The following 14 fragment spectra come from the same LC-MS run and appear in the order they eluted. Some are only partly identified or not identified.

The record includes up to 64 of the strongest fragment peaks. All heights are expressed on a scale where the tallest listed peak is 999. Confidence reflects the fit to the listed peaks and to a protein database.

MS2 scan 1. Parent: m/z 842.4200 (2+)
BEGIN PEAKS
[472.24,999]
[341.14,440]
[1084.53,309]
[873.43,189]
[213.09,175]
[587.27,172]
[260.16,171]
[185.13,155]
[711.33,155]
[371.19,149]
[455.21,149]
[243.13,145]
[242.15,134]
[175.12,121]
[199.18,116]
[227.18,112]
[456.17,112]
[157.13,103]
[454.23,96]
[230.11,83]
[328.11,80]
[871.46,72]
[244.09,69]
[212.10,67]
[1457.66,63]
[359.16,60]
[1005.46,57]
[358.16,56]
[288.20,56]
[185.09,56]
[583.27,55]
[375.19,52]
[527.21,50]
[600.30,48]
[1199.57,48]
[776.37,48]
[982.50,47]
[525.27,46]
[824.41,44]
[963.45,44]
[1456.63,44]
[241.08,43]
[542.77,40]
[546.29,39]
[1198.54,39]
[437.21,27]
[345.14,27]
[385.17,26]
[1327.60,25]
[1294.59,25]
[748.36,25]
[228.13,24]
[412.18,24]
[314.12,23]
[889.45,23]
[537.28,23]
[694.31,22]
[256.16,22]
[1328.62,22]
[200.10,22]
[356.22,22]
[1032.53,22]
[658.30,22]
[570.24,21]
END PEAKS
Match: LLEENPNPTEEEIR via the M+1 peak [95%]
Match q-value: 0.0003
Protein: Carbon monoxide dehydrogenase, small subunit (coxS-2, Q5LQT8)
Protein positions: 116-129
Precursor neutral mass: 1682.825 Da (M+1 peak)
Order not fixed by the main ion series: E4-N5, P6-N7, T9-E10
Peak annotations: 175.12 [y1], 288.20 [y2], 546.29 [y4], 776.37 [y6], 873.43 [y7], 1084.53 [y9], 542.77 [y9++], 1327.60 [y11], 227.18 [b2], 356.22 [b3], 658.30 [y5-NH3], 889.45 [b8-H2O], 199.18 [a2]

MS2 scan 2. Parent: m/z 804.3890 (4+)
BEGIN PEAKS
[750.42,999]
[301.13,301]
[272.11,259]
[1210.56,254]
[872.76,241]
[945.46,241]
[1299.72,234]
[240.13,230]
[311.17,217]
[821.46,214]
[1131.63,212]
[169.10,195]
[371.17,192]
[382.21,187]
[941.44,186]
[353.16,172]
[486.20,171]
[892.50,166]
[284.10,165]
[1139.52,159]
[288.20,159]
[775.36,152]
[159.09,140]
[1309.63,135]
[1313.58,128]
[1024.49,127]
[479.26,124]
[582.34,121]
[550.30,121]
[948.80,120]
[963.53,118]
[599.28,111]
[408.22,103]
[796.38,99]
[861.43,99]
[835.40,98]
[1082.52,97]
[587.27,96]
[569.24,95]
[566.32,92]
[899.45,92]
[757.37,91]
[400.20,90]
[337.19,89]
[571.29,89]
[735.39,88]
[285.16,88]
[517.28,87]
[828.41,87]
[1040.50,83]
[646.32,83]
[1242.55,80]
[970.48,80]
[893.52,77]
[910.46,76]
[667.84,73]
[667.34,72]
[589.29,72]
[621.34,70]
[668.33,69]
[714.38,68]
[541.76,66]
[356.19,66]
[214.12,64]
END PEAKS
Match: C(pyrocam)KVDLPRPQQQPDGSLVAC(cam)HAVEEGRLGD [40%]
Precursor neutral mass: 3213.527 Da
Peak annotations: 517.28 [y5], 646.32 [y6], 775.36 [y7], 945.46 [y9], 1082.52 [y10], 541.76 [y10++], 1242.55 [y11], 1313.58 [y12], 835.40 [y16++], 941.44 [y18++], 872.76 [y24+++], 910.46 [y25+++], 948.80 [y26+++], 272.11 [b2], 371.17 [b3], 486.20 [b4], 599.28 [b5], 667.34 [b11++], 757.37 [b20+++], 353.16 [b3-H2O], 571.29 [a5], 735.39 [int(PRPQQQ)], 667.84 [b11++ isotope]

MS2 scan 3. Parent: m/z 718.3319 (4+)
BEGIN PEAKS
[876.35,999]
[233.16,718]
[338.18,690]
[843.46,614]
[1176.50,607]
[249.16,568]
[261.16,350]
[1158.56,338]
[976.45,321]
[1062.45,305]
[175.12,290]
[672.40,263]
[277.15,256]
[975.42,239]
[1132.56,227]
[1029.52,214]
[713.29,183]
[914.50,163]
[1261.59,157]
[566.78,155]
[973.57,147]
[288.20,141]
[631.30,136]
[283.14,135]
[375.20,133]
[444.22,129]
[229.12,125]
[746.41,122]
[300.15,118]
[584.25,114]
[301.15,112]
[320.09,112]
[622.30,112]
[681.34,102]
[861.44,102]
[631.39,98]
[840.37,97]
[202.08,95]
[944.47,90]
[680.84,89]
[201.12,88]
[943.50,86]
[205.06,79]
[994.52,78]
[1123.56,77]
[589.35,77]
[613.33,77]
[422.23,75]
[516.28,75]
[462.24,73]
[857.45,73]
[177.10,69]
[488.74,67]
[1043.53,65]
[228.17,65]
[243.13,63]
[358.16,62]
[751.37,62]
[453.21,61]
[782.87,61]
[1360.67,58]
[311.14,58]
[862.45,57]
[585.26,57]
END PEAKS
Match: VKVNDGPFEGFDGM(ox)VEGVDDDSQKLR via the M+1 peak [85%]
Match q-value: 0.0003
Protein: Transcription termination/antitermination protein NusG (nusG, Q5LMP7)
Protein positions: 129-154
Precursor neutral mass: 2869.298 Da (M+1 peak)
Order not fixed by the main ion series: V1-K2, V3-G6, P7-F8, E9-G10, G13-M14, G17-V18, S22-K24
Peak annotations: 175.12 [y1], 288.20 [y2], 631.39 [y5], 746.41 [y6], 861.44 [y7], 488.74 [y8++], 1132.56 [y10], 566.78 [y10++], 1261.59 [y11], 631.30 [y11++], 1360.67 [y12], 680.84 [y12++], 782.87 [y14++], 840.37 [y15++], 228.17 [b2], 613.33 [b6], 857.45 [b8], 1043.53 [b10], 1062.45 [b20++], 622.30 [y11-H2O++], 320.09 [int(DGM(ox))], 681.34 [y12++ isotope]

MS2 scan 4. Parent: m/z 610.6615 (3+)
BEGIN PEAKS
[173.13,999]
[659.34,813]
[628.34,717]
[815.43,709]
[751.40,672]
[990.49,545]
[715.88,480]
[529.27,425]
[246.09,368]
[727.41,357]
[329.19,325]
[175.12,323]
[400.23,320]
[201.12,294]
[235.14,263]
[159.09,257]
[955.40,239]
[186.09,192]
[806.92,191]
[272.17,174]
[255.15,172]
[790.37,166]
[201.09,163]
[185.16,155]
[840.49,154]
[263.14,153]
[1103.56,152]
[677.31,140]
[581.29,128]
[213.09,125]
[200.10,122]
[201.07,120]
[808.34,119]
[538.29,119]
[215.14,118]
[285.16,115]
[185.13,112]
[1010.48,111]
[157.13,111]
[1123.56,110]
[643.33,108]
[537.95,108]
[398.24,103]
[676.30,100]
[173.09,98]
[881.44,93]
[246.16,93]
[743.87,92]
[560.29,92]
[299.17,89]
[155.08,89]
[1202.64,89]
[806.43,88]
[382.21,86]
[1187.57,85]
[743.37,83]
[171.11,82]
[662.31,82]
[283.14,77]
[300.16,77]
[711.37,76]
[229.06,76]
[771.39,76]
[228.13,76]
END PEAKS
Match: SIQALGVSPDIVVEQPR with a sodium ion in place of a proton (+21.982 Da) (unlocalised) [90%]
Protein: Carboxyl-terminal protease family protein (SPO3812, Q5LLV9)
Protein positions: 353-369
Precursor neutral mass: 1828.963 Da
Peak annotations: 175.12 [y1], 272.17 [y2], 400.23 [y3], 529.27 [y4], 628.34 [y5], 727.41 [y6], 840.49 [y7], 659.34 [y12++], 715.88 [y13++], 751.40 [y14++], 815.43 [y15++], 201.12 [b2], 990.49 [b10], 1103.56 [b11], 1202.64 [b12], 255.15 [y2-NH3], 806.43 [y15-H2O++], 806.92 [y15-NH3++], 382.21 [b4-H2O], 173.13 [a2], 157.13 [int(AL-CO)], 171.11 [int(LG)], 185.13 [int(AL)], 200.10 [int(QA)]

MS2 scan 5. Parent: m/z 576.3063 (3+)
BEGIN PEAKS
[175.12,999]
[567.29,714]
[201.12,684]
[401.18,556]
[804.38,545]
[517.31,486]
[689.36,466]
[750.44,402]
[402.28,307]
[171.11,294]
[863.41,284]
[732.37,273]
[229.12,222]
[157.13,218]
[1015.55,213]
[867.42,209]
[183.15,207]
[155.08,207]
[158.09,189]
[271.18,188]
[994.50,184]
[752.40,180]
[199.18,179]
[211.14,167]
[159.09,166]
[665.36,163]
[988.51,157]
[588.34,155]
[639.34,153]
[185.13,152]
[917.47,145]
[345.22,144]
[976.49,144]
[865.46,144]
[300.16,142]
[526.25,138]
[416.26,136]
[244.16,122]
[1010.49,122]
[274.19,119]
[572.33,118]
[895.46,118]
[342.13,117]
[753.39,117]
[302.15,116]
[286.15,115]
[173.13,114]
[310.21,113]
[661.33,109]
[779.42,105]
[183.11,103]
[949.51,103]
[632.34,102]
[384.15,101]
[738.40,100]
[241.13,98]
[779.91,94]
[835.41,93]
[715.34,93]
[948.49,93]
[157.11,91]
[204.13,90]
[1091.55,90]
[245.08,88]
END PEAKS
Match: IADEPIVALDGDTAGLR via the M+1 peak [99%]
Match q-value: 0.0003
Protein: DNA primase (dnaG, Q5LSL8)
Protein positions: 303-319
Precursor neutral mass: 1725.897 Da (M+1 peak)
Order not fixed by the main ion series: I1-A2, E4-P5, G15-L16
Peak annotations: 175.12 [y1], 345.22 [y3], 416.26 [y4], 517.31 [y5], 632.34 [y6], 689.36 [y7], 804.38 [y8], 917.47 [y9], 988.51 [y10], 185.13 [b2], 300.16 [b3], 526.25 [b5], 639.34 [b6], 738.40 [b7], 157.11 [y1-H2O], 158.09 [y1-NH3], 271.18 [y2-NH3], 157.13 [a2], 310.21 [int(PIV)], 342.13 [int(DEP)]

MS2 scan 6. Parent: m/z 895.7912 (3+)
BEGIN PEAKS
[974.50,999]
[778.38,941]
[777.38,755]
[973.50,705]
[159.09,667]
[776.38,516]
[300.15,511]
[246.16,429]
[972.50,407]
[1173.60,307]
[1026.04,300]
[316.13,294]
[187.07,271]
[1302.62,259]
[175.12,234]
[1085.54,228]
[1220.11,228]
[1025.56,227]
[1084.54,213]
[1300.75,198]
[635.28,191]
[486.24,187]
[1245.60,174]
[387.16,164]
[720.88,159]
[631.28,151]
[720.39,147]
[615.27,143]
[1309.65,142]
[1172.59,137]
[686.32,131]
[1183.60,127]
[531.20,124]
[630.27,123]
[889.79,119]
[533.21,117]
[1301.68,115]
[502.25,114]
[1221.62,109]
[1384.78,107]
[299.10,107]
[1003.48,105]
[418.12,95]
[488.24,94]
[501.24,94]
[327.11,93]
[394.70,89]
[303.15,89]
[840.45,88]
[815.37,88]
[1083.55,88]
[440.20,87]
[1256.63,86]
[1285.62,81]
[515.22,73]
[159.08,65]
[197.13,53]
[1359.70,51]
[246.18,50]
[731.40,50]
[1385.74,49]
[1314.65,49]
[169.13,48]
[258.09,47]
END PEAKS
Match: YREGEPSALIELPAAAVEREQEAR via the M+1 peak [90%]
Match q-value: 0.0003
Protein: Elongation factor G (SPO3533, Q5LMN0)
Protein positions: 184-207
Precursor neutral mass: 2684.352 Da (M+1 peak)
Order not fixed by the main ion series: Y1-E5, P6-L9, I10-E11, L12-E18, R19-E22
Peak annotations: 175.12 [y1], 246.16 [y2], 394.70 [y6++], 720.39 [y13++], 1025.56 [y19++], 635.28 [b5], 1003.48 [b9], 502.25 [b9++], 1245.60 [b11], 1220.11 [b22++], 486.24 [y4-NH3], 615.27 [y5-NH3], 1309.65 [y12-NH3], 303.15 [b2-NH3], 889.79 [prec-NH3+++], 300.15 [int(AVE)]

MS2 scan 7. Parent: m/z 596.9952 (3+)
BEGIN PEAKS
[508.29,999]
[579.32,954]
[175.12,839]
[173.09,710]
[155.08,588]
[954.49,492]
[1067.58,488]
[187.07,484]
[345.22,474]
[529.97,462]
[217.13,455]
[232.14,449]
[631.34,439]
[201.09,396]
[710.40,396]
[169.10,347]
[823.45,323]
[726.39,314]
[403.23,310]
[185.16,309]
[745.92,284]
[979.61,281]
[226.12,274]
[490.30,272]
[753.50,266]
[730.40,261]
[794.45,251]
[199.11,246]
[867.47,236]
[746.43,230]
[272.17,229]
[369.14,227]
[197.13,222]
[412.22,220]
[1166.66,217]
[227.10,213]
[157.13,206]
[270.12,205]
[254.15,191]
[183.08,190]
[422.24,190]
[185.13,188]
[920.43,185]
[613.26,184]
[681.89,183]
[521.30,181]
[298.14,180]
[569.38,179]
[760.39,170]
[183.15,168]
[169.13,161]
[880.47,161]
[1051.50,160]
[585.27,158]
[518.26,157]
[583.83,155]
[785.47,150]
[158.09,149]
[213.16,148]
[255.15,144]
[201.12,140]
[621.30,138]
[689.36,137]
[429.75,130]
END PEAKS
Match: AEPAGPVVLSHVLDLDR via the M+1 peak [99%]
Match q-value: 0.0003
Protein: Hpr serine kinase/phosphatase domain protein (SPO0712, Q5LVI9)
Protein positions: 109-125
Precursor neutral mass: 1787.964 Da (M+1 peak)
Order not fixed by the main ion series: A1-E2, P6-V7, L15-D16
Peak annotations: 175.12 [y1], 403.23 [y3], 518.26 [y4], 631.34 [y5], 730.40 [y6], 867.47 [y7], 954.49 [y8], 1067.58 [y9], 1166.66 [y10], 583.83 [y10++], 681.89 [y12++], 710.40 [y13++], 745.92 [y14++], 794.45 [y15++], 529.97 [y15+++], 201.09 [b2], 298.14 [b3], 579.32 [b12++], 158.09 [y1-NH3], 183.08 [b2-H2O], 173.09 [a2], 226.12 [int(PAG)], 254.15 [int(GPV)], 422.24 [int(PAGPV)], 521.30 [int(PAGPVV)]

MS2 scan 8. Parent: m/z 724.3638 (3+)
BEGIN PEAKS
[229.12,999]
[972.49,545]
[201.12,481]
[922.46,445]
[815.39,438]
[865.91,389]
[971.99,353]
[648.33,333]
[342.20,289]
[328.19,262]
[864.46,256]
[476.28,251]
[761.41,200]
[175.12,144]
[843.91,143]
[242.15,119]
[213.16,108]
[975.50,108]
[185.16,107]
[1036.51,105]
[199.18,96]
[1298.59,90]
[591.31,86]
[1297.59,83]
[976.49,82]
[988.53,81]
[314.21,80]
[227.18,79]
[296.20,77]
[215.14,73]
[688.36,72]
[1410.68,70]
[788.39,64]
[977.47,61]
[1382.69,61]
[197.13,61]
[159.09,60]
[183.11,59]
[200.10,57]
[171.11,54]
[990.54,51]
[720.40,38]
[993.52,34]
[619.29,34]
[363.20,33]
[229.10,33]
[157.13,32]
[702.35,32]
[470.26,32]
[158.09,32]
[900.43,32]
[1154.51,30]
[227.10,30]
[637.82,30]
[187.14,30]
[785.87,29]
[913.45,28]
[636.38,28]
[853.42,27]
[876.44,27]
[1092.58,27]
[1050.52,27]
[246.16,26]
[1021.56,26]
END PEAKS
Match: VEVITPEEYTGGIIGDLTSR with a sodium ion in place of a proton (+21.982 Da); the site is not settled [90%]
Protein: Elongation factor G (fusA, Q5LMR4)
Protein positions: 621-640
Precursor neutral mass: 2170.070 Da
Peak annotations: 175.12 [y1], 363.20 [y3], 476.28 [y4], 591.31 [y5], 648.33 [y6], 761.41 [y7], 988.53 [y10], 815.39 [y15++], 865.91 [y16++], 922.46 [y17++], 971.99 [y18++], 1036.51 [y19++], 229.12 [b2], 328.19 [b3], 1297.59 [b12], 1410.68 [b13], 158.09 [y1-NH3], 913.45 [y17-H2O++], 201.12 [a2], 1382.69 [a13], 171.11 [int(GI)], 185.16 [int(VI-CO)], 187.14 [int(IT-CO)], 197.13 [int(IT-H2O)], 199.18 [int(II-CO)], 213.16 [int(VI)], 215.14 [int(IT)], 227.10 [int(PE)], 227.18 [int(II)], 296.20 [int(VIT-H2O)], 314.21 [int(VIT)], 342.20 [int(EVI)], 972.49 [y18++ isotope], 1298.59 [b12 isotope]

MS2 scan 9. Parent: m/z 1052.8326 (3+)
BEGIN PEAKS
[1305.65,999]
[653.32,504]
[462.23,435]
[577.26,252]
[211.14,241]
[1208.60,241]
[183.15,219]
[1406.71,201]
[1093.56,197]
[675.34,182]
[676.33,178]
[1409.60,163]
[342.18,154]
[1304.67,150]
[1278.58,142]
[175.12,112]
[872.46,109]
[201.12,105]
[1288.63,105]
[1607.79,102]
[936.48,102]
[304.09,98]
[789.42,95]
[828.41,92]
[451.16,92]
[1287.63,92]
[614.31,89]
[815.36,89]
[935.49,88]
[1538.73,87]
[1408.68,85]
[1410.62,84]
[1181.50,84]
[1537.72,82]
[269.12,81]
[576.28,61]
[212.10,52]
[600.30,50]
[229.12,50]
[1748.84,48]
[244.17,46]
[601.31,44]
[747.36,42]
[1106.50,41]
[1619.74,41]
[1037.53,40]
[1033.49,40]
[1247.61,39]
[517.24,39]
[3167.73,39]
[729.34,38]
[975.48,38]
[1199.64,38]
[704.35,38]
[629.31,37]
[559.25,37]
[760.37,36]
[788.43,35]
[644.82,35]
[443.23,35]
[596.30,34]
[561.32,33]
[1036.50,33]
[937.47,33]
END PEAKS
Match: DIKEQDVFMGDMPLMTPNGTFIVN(deam)GTER [85%]; alternatively DIKEQDVFMGDMPLMTPN(deam)GTFIVNGTER [10%]
Precursor mass error: +4.6 ppm
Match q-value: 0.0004
Protein: DNA-directed RNA polymerase subunit beta (rpoB, Q5LMQ5)
Protein positions: 122-149
Precursor neutral mass: 3155.476 Da
Order not fixed by the main ion series: D1-I2, K3-Q5, G10-D11, P13-L14, N18-G19, G25-E27
Peak annotations (top candidate): 175.12 [y1], 462.23 [y4], 577.26 [y5], 676.33 [y6], 789.42 [y7], 936.48 [y8], 1037.53 [y9], 1208.60 [y11], 1305.65 [y12], 653.32 [y12++], 1406.71 [y13], 1537.72 [y14], 229.12 [b2], 614.31 [b5], 729.34 [b6], 828.41 [b7], 975.48 [b8], 1106.50 [b9], 1278.58 [b11], 1409.60 [b12], 1619.74 [b14], 559.25 [y5-H2O], 1287.63 [y12-H2O], 1288.63 [y12-NH3], 644.82 [y12-NH3++], 760.37 [y14-H2O++], 596.30 [b5-H2O], 201.12 [a2], 183.15 [int(PL-CO)], 211.14 [int(PL)], 212.10 [int(PN)], 269.12 [int(PNG)], 304.09 [int(MGD)], 342.18 [int(MPL)], 443.23 [int(PLMT)], 451.16 [int(FMGD)], 517.24 [int(PNGTF)], 1538.73 [y14 isotope]

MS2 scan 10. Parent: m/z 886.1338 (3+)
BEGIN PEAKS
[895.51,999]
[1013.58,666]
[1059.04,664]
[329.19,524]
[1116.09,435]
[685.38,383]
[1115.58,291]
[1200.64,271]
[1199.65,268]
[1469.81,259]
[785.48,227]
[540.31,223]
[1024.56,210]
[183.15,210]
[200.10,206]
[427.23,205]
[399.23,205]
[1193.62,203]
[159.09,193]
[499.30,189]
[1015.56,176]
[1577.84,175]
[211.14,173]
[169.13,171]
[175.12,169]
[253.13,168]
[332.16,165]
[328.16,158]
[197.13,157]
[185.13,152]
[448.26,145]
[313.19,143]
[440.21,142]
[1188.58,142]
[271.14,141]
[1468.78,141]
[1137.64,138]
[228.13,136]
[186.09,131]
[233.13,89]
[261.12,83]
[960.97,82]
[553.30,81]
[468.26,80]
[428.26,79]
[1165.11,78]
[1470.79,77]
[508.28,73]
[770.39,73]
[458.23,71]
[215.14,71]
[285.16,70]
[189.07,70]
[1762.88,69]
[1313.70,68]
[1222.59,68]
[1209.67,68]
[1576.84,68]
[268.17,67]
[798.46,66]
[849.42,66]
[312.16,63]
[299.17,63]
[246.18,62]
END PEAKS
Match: AAQGVLPVAEETPYALEPLWAVPGR with a sodium ion in place of a proton (+21.982 Da) (unlocalised) [90%]
Protein: Sarcosine oxidase, alpha subunit family (SPO1746, Q5LSM1)
Protein positions: 470-494
Precursor neutral mass: 2655.380 Da
Peak annotations: 175.12 [y1], 329.19 [y3], 428.26 [y4], 499.30 [y5], 685.38 [y6], 798.46 [y7], 895.51 [y8], 448.26 [y8++], 1024.56 [y9], 1137.64 [y10], 1468.78 [y13], 960.97 [y17++], 1059.04 [y19++], 1115.58 [y20++], 1165.11 [y21++], 1193.62 [y22++], 271.14 [b3], 328.16 [b4], 427.23 [b5], 540.31 [b6], 1188.58 [b12], 312.16 [y3-NH3], 253.13 [b3-H2O], 399.23 [a5], 169.13 [int(PV-CO)], 183.15 [int(LP-CO)], 185.13 [int(AL)], 186.09 [int(QG)], 197.13 [int(PV)], 200.10 [int(AQ)], 211.14 [int(LP)], 233.13 [int(PY-CO)], 261.12 [int(PY)], 268.17 [int(PVA)], 285.16 [int(QGV)], 332.16 [int(PYA)], 468.26 [int(PLWA)], 159.09 [imm W], 1116.09 [y20++ isotope]

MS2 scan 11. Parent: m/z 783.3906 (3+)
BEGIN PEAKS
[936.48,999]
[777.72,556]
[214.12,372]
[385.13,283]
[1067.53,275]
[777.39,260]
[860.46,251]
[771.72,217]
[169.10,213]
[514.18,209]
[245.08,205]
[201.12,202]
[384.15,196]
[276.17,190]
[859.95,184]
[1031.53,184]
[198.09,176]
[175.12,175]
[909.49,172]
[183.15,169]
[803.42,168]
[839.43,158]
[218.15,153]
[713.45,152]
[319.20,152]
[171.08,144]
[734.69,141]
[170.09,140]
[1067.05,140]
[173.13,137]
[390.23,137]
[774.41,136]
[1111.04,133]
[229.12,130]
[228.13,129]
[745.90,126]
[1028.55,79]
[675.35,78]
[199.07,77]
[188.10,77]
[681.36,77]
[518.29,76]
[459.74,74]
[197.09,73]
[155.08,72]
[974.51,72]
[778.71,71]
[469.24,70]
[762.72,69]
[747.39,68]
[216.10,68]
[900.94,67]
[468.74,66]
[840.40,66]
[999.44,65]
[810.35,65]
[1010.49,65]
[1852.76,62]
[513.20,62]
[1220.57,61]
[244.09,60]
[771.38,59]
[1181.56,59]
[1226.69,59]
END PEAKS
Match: QSADEVLDLLGVENNPILATAK with a calcium ion in place of two protons (+37.947 Da); the site is not settled [40%]
Precursor neutral mass: 2347.150 Da
Peak annotations: 218.15 [y2], 319.20 [y3], 390.23 [y4], 713.45 [y7], 1226.69 [y12], 803.42 [y15++], 859.95 [y16++], 909.49 [y17++], 1031.53 [y19++], 1067.05 [y20++], 216.10 [b2], 201.12 [y2-NH3], 198.09 [b2-H2O], 199.07 [b2-NH3], 384.15 [b4-H2O], 385.13 [b4-NH3], 513.20 [b5-H2O], 514.18 [b5-NH3], 188.10 [a2], 777.39 [prec-H2O+++], 777.72 [prec-NH3+++], 860.46 [y16++ isotope]

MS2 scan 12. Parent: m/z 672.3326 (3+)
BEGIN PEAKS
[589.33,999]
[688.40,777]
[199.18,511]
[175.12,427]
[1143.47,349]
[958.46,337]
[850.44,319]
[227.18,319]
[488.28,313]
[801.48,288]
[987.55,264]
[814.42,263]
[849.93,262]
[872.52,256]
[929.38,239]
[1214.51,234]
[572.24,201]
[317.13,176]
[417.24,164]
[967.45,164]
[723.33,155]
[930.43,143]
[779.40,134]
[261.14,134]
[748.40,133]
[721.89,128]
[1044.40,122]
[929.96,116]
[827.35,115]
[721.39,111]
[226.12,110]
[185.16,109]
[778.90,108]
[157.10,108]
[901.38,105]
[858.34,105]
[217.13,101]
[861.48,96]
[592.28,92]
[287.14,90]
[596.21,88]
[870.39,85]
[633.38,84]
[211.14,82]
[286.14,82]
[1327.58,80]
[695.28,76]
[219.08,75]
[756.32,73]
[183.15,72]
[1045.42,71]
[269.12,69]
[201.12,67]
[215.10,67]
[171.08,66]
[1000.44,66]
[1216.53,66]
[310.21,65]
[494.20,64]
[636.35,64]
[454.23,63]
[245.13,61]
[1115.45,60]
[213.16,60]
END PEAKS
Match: VGC(cam)AADVYAVDALVTAIER and a sodium ion in place of a proton (+21.982 Da), position not fixed by the fragments [90%]
Protein: L-malyl-CoA/beta-methylmalyl-CoA lyase (mclA, Q5LMF5)
Protein positions: 108-126
Precursor neutral mass: 2013.976 Da
Peak annotations: 175.12 [y1], 417.24 [y3], 488.28 [y4], 589.33 [y5], 688.40 [y6], 801.48 [y7], 872.52 [y8], 987.55 [y9], 778.90 [y14++], 814.42 [y15++], 849.93 [y16++], 929.96 [y17++], 958.46 [y18++], 157.10 [b2], 317.13 [b3], 596.21 [b6], 695.28 [b7], 858.34 [b8], 929.38 [b9], 1143.47 [b11], 1214.51 [b12], 1327.58 [b13], 287.14 [y2-NH3], 901.38 [a9], 185.16 [int(LV-CO)], 201.12 [int(VT)], 213.16 [int(LV)], 215.10 [int(VD)], 286.14 [int(AVD)], 779.40 [y14++ isotope], 850.44 [y16++ isotope]

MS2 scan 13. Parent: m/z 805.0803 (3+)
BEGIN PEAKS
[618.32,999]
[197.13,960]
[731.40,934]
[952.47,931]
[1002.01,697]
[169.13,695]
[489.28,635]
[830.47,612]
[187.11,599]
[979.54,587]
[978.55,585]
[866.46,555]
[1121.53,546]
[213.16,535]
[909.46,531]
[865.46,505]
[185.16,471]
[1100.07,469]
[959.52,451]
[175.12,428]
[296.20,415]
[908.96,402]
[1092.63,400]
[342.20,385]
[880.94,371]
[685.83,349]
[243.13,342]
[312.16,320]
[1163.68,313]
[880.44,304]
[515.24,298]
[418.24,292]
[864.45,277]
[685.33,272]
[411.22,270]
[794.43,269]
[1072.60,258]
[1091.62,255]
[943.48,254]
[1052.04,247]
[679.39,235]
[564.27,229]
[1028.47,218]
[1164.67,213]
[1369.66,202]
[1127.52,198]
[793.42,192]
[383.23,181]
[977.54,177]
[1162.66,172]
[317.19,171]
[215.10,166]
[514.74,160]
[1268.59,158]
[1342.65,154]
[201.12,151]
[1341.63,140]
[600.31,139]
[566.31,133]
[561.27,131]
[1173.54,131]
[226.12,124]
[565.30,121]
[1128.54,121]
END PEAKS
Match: DVPVVSGPQPDEVLEVIEATAAR with a sodium ion in place of a proton (+21.982 Da); the site is not settled [90%]
Protein: Dihydrofolate synthase/folylpolyglutamate synthase (folC, Q5LLV3)
Protein positions: 190-212
Precursor neutral mass: 2412.219 Da
Peak annotations: 175.12 [y1], 317.19 [y3], 418.24 [y4], 489.28 [y5], 618.32 [y6], 731.40 [y7], 830.47 [y8], 959.52 [y9], 1072.60 [y10], 880.44 [y16++], 908.96 [y17++], 952.47 [y18++], 1002.01 [y19++], 1100.07 [y21++], 215.10 [b2], 312.16 [b3], 411.22 [b4], 1341.63 [b13], 600.31 [y6-H2O], 187.11 [a2], 383.23 [a4], 169.13 [int(VP-CO)], 185.16 [int(VL-CO)], 197.13 [int(VP)], 213.16 [int(VL)], 226.12 [int(PQ)], 243.13 [int(LE)], 296.20 [int(VPV)], 342.20 [int(EVL)], 880.94 [y16++ isotope], 909.46 [y17++ isotope]

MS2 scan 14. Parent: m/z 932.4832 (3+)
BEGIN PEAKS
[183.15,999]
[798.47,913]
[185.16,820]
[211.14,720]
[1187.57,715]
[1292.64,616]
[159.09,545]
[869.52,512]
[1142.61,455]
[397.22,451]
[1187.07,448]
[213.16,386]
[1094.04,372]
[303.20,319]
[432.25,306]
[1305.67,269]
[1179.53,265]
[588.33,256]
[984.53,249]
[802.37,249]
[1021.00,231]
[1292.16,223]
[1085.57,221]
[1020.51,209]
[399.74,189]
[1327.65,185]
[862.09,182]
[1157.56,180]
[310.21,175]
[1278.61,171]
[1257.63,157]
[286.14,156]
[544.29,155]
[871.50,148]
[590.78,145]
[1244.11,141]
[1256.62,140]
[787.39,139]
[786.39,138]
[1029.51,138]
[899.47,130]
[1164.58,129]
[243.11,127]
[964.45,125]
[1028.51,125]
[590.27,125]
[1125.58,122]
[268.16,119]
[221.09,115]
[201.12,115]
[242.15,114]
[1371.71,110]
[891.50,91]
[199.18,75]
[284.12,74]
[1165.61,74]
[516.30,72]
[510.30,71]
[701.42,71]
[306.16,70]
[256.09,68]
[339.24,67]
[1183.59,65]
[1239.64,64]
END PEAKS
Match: IVPLWFNQLEEVYGTDAPLGVEGVK with a sodium ion in place of a proton (+21.982 Da) (unlocalised) [90%]
Protein: Thioredoxin reductase (trxB, Q5LUZ9)
Protein positions: 197-221
Precursor neutral mass: 2794.428 Da
Peak annotations: 303.20 [y3], 432.25 [y4], 588.33 [y6], 701.42 [y7], 798.47 [y8], 399.74 [y8++], 869.52 [y9], 984.53 [y10], 1085.57 [y11], 1142.61 [y12], 1305.67 [y13], 1020.51 [y19++], 1094.04 [y20++], 1187.07 [y21++], 1292.16 [y23++], 213.16 [b2], 310.21 [b3], 1125.58 [y12-NH3], 185.16 [a2], 183.15 [int(PL-CO)], 211.14 [int(PL)], 221.09 [int(YG)], 242.15 [int(QL)], 243.11 [int(NQ)], 268.16 [int(PLG)], 284.12 [int(DAP)], 286.14 [int(GVE)], 397.22 [int(PLW)], 544.29 [int(PLWF)], 159.09 [imm W], 1187.57 [y21++ isotope]

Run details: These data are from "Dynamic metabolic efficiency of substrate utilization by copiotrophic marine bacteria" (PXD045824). The study's record names Alteromonas macleodii and Ruegeria pomeroyi DSS-3. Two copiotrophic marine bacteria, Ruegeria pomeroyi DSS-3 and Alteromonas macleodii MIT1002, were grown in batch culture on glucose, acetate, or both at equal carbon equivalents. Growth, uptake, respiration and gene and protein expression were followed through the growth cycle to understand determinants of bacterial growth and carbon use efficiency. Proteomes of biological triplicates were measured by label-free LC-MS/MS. Experimental condition: strain: DSS-3; material: cells; medium: acetate. Proteins were cut into peptides with trypsin. Instrument = Orbitrap Fusion.